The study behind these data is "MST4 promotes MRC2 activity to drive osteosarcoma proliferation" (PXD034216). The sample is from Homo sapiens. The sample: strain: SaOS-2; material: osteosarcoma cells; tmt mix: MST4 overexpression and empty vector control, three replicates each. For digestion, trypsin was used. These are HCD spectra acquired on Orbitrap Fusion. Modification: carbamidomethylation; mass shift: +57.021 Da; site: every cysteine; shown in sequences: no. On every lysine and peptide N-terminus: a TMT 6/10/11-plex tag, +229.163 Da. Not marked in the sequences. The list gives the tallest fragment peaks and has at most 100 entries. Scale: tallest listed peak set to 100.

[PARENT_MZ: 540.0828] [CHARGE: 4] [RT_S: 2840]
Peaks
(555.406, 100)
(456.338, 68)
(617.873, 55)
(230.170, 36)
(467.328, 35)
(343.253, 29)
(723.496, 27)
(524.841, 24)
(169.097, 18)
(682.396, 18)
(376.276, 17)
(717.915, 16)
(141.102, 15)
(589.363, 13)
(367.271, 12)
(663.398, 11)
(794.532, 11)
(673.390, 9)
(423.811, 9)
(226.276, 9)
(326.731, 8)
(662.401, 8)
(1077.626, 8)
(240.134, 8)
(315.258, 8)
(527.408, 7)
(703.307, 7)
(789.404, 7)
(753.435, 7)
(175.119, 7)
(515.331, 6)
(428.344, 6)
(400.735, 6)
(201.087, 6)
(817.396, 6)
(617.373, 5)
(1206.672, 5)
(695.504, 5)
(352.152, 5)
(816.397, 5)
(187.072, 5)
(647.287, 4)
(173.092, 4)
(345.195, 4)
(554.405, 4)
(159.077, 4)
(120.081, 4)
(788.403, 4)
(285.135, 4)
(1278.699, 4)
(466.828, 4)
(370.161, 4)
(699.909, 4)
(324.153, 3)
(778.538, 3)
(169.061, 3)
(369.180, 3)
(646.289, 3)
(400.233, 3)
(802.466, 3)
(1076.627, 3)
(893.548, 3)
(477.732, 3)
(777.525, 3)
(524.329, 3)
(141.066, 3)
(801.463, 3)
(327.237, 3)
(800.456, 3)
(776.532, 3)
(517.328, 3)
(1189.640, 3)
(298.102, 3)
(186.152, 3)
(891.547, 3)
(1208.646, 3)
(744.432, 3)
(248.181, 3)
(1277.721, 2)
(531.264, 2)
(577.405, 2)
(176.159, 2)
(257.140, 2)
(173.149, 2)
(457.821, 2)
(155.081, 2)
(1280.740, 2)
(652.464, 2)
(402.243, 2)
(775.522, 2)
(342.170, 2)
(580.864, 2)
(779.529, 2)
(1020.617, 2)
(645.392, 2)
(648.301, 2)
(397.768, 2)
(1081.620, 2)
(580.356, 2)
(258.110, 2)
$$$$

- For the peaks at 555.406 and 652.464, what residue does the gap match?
  The two peaks differ by 97.058; this matches proline (P), residue mass 97.053.

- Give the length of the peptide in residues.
  Peptide length = 14 residues.

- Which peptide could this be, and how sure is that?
  LLVPAAEGEDSLKK
Match confidence: 99%

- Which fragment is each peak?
  141.102: internal PA-CO, 159.077: internal EG-CO, 169.061: internal EG-H2O, 169.097: internal PA, 173.092: internal AE-CO, 187.072: internal EG, 201.087: internal AE, 230.170: tag ion, 240.134: internal PAA, 258.110: internal AEG, 315.258: a1, 343.253: b1, 367.271: y2++, 369.180: internal PAAE, 376.276: y1, 423.811: y3++, 428.344: a2, 456.338: b2, 467.328: y4++, 524.841: y5++, 527.408: a3, 555.406: b3, 580.356: y6-H2O++, 580.864: y6-H2O++ M+1, 589.363: y6++, 617.873: y7++, 652.464: b4, 673.390: y8-H2O++, 682.396: y8++, 695.504: a5, 717.915: y9++, 723.496: b5, 744.432: y10-H2O++, 753.435: y10++, 794.532: b6

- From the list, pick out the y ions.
  y1, y2, y3, y4, y5, y6, y7, y8, y9 and y10.

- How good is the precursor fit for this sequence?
  The mass error is -0.2 ppm, as the calculated m/z is 540.0829.